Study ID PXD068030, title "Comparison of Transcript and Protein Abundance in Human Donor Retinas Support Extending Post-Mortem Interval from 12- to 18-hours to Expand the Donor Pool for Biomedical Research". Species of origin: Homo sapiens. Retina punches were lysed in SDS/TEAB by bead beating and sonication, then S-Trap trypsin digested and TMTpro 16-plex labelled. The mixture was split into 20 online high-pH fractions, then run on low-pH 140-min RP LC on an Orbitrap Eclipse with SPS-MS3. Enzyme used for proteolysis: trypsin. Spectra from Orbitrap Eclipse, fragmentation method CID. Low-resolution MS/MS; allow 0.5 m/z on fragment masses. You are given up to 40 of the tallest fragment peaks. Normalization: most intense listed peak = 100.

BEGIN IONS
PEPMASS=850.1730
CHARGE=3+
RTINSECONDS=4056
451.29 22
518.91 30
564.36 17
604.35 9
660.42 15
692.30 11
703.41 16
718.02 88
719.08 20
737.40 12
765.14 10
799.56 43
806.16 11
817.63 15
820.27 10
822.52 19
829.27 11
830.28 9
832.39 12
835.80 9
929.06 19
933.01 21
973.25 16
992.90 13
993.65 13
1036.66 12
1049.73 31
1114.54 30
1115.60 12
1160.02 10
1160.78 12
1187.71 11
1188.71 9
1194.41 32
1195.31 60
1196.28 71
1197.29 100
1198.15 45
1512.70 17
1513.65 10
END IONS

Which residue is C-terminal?
The residue is lysine (K).

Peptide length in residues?
Peptide length = 14 residues.

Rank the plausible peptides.
[TMTpro]-SLVK[TMTpro]PSVDYVC[Carbamidomethyl]QLK[TMTpro] [confident, 99%]

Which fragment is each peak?
b8^2	718.02
b9^2	799.56
b13^2	1049.73
b4^2	518.91
y6	1114.54
y1	451.29
b11^2	929.06
y2	564.36
y10	1512.70
y11^2	973.25
b7^2	660.42
b12^2	992.90
b4	1036.66
y6+i	1115.60
y3	692.30
y10+i	1513.65
b3	604.35